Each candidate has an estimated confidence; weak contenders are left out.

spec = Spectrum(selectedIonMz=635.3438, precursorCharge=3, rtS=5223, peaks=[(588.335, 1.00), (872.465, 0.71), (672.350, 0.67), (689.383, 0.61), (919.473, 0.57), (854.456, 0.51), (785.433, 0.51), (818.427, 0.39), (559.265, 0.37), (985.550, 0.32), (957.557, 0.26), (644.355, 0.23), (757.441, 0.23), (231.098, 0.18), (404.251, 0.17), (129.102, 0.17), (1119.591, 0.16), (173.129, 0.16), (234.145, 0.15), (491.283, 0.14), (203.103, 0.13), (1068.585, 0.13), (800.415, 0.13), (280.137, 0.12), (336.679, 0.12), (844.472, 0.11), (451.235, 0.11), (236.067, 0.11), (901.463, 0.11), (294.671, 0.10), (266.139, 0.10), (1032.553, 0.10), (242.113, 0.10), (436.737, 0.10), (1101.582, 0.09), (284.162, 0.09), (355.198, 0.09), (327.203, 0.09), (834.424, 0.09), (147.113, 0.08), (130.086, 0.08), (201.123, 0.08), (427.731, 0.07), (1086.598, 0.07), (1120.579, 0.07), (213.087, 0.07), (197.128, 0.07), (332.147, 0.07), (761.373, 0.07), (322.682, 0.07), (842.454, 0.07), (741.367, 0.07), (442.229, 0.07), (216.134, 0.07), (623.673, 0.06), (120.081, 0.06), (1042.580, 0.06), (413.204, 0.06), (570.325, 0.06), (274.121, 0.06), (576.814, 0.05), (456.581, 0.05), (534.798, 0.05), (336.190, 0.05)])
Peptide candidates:
- ERIC[Carbamidomethyl]LLSLTETPSGLSK, probability 99%
Theoretical neutral mass: 1903.0085 Da | Precursor mass error: +0.6 ppm | Intensity explained: 89% | Cleavages seen: 12 of 16 | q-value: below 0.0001
Fragment annotation:
- y(1), 147.113
- y(2), 234.145
- y(4), 404.251
- y(5), 491.283
- y(6), 588.335
- y(6)++, 294.671
- y(7), 689.383
- y(8), 818.427
- y(9), 919.473
- y(10), 1032.553
- y(11), 1119.591
- b(4), 559.265
- b(4)++, 280.137
- b(5), 672.350
- b(5)++, 336.679
- b(6), 785.433
- b(7), 872.465
- b(7)++, 436.737
- b(8), 985.550
- b(9), 1086.598
- y(1)-H2O, 129.102
- y(1)-NH3, 130.086
- y(2)-H2O, 216.134
- y(6)-H2O, 570.325
- y(7)-H2O++, 336.190
- y(8)-H2O, 800.415
- y(9)-H2O, 901.463
- y(9)-H2O++, 451.235
- y(11)-H2O, 1101.582
- b(7)-H2O, 854.456
- b(7)-H2O++, 427.731
- b(9)-H2O, 1068.585
- b(9)-H2O++, 534.798
- a(5), 644.355
- a(6), 757.441
- a(7), 844.472
- a(8), 957.557
- internal-LS-CO, 173.129
- internal-LS, 201.123
- internal-TE-CO, 203.103
- internal-TE-H2O, 213.087
- internal-TE, 231.098
- internal-PSG, 242.113
- internal-IC[Carbamidomethyl], 274.121
- internal-TET, 332.147
- internal-PSGL, 355.198
- internal-PSGLS, 442.229

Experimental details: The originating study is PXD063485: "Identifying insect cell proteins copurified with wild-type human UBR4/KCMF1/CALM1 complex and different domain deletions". Sampled organism(s): Trichoplusia ni. Conditions of this sample: strain: High Five cells; material: purified recombinant human UBR4/KCMF1/CALM1 complex with copurified insect proteins; extract: HisTrap affinity and size-exclusion purification. Digest: trypsin. Precursors were fragmented using HCD; instrument: Orbitrap Exploris 480.